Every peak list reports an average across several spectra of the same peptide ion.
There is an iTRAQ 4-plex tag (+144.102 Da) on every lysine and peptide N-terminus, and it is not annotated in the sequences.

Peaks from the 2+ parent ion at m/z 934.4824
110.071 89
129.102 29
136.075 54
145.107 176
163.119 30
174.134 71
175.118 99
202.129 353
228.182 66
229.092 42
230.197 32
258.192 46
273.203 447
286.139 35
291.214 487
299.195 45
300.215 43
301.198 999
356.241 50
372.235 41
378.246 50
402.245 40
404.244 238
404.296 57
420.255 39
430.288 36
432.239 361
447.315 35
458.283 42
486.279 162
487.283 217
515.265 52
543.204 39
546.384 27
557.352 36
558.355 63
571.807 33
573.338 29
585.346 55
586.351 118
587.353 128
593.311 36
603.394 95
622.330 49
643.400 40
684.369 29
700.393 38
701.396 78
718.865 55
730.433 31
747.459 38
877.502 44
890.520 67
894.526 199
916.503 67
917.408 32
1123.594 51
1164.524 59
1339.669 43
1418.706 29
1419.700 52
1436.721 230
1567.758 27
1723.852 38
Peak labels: 291.214 = y1, 447.315 = y2, 546.384 = y3, 747.459 = y5, 894.526 = y6, 1123.594 = y8, 1339.669 = y10, 1436.721 = y11, 718.865 = y11^2, 1567.758 = y12, 202.129 = b1, 301.198 = b2, 432.239 = b3, 430.288 = y2-NH3, 643.400 = y4-NH3, 730.433 = y5-NH3, 877.502 = y6-NH3, 1418.706 = y11-H2O, 1419.700 = y11-NH3, 174.134 = a1, 273.203 = a2, 404.244 = a3, 543.204 = internal PSEND, 145.107 = intact tag
Leading candidate: GVMPSENDFSNVRK [secure, 99%]
PTMs: only the fixed ones
Elemental formula: C74[13C]6H130N22[15N]2O25S
Cleavages seen: 10 of 13
Residues the ladder does not order: S5-E6, N7-D8, S10-N11

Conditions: Species: Plasmodium falciparum. Fragmentation used: HCD.